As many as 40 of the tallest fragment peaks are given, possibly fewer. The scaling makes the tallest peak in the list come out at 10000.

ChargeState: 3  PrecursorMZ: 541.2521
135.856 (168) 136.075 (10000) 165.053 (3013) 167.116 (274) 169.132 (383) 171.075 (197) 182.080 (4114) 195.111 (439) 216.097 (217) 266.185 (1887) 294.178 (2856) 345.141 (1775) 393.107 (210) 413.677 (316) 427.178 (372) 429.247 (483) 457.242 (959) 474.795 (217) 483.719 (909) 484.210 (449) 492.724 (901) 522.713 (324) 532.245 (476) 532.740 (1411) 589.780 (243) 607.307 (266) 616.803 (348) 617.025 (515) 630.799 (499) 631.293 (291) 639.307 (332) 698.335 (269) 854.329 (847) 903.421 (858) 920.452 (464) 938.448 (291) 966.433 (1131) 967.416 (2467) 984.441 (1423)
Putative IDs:
* QSPHM[+15.9949]HHLPPVYY 85%
Modified residues: oxidation on M5; Mass error: -10.0 ppm; Protein: ADAMTS-like protein 2 (Adamtsl2, Q7TSK7); Residues: 332-344; Measured neutral mass: 1620.734 Da
Assigned peaks: imm Y (136.075), internal PP-CO (167.116), y1 (182.080), internal PP (195.111), b2 (216.097), internal PPV (294.178), y2 (345.141), b7-H2O++ (427.178), internal PPVY (457.242), b8-H2O++ (483.719), b8-NH3++ (484.210), b8++ (492.724), b9-H2O++ (532.245), b9-NH3++ (532.740), b10++ (589.780), b11-NH3++ (630.799), b11++ (639.307), b7-NH3 (854.329), b8-H2O (966.433), b8-NH3 (967.416), b8 (984.441)

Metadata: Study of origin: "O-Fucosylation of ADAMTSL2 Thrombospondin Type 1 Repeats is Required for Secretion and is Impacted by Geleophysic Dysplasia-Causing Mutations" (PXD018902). This sample is of Mus musculus origin. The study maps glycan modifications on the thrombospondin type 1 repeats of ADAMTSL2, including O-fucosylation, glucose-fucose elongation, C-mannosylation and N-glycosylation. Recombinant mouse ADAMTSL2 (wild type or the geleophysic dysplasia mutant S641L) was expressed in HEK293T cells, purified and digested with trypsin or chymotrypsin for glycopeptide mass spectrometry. Conditions of this sample: strain: HEK293T (expression host); material: purified recombinant ADAMTSL2-Myc-6xHis protein. Digestion enzyme: chymotrypsin. Which instrument and fragmentation? Q Exactive and HCD.